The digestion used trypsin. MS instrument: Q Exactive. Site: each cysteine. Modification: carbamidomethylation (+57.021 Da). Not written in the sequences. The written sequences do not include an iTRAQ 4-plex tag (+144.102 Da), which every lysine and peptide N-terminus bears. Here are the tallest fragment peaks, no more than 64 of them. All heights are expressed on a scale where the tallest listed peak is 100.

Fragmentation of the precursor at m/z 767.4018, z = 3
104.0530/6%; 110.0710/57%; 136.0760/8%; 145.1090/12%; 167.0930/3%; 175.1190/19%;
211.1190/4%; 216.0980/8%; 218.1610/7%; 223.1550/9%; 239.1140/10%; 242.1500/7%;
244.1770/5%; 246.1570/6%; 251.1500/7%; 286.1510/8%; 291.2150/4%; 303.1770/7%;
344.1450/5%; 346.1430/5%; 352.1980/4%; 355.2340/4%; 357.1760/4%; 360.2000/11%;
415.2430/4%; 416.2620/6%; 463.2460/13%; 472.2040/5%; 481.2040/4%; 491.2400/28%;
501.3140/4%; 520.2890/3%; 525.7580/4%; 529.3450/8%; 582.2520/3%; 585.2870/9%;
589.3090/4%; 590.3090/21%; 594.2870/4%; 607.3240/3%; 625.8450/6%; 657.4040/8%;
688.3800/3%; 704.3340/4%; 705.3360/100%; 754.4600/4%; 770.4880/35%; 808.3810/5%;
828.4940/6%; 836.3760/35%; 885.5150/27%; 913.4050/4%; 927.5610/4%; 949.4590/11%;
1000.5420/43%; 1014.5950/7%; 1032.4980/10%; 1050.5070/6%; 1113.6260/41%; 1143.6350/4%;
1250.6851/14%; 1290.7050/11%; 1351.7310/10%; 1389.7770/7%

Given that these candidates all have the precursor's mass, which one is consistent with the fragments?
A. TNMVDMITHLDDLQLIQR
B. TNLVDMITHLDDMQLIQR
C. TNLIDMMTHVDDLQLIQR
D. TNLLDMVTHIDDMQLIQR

TNMVDMITHLDDLQLIQR, candidate A. The matched b and y ions number 21 for A, 7 for B, 10 for C and 7 for D.

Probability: 0.99
Annotation: 104.05 -> imm. M; 110.07 -> imm. H; 145.11 -> cleaved tag; 175.12 -> y1; 211.12 -> TH-CO internal; 218.16 -> a1; 223.16 -> HL-CO internal; 239.11 -> TH internal; 242.15 -> LQ internal; 246.16 -> b1; 251.15 -> HL internal; 286.15 -> y2-NH3; 303.18 -> y2; 344.15 -> LDD internal; 346.14 -> MVD internal; 352.20 -> ITH internal; 355.23 -> LQL internal; 357.18 -> DLQ internal; 360.20 -> b2; 416.26 -> y3; 463.25 -> a3; 472.20 -> DDLQ internal; 481.20 -> HLDD internal; 491.24 -> b3; 529.35 -> y4; 585.29 -> b9-H2O++; 590.31 -> b4; 594.29 -> b9++; 625.85 -> y10++; 657.40 -> y5; 705.34 -> b5; 770.49 -> y6; 808.38 -> a6; 836.38 -> b6; 885.52 -> y7; 949.46 -> b7; 1000.54 -> y8; 1032.50 -> b8-H2O; 1050.51 -> b8; 1113.63 -> y9; 1250.69 -> y10; 1351.73 -> y11